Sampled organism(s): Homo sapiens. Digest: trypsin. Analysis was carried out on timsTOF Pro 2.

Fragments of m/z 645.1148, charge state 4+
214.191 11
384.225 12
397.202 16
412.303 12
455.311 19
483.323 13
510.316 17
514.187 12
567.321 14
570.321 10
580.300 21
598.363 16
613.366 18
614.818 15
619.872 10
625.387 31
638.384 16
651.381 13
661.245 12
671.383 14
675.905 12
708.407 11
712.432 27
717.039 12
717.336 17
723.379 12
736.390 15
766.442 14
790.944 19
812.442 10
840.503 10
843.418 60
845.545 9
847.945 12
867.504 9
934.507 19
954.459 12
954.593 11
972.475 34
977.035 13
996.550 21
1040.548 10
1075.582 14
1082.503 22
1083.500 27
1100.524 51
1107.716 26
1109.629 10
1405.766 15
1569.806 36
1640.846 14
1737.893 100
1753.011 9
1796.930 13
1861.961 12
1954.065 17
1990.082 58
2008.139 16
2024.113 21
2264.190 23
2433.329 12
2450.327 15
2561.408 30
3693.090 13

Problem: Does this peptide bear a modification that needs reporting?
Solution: None.

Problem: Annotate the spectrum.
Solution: y4 570.321 | y5 671.383 | y7 843.418 | y8 972.475 | y9 1100.524 | y10++ 614.818 | y13 1569.806 | y14 1640.846 | y15 1737.893 | y17++ 977.035 | b5 483.323 | b8 712.432 | b20 2008.139 | y8-H2O 954.459 | y9-H2O 1082.503 | y9-NH3 1083.500 | b20-H2O 1990.082 | a2 214.191 | int. ASKP 384.225 | int. PAVEIK 638.384

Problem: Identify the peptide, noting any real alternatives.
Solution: KIAVAAASKPAVEIKQEGDTFYIK
Confidence: 99%

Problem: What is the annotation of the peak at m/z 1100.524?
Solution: m/z 1100.524 is identified as y9, representing the last 9 residues (QEGDTFYIK), charge 1+.

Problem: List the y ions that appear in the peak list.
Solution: y4, y5, y7, y8, y9, y10, y13, y14, y15 and y17.

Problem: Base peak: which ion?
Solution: That peak, m/z 1737.893, is y15: the last 15 residues (PAVEIKQEGDTFYIK), charge 1+.

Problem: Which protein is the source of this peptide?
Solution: Cellular retinoic acid-binding protein 2 (CRABP2, P29373), residues 31 to 54.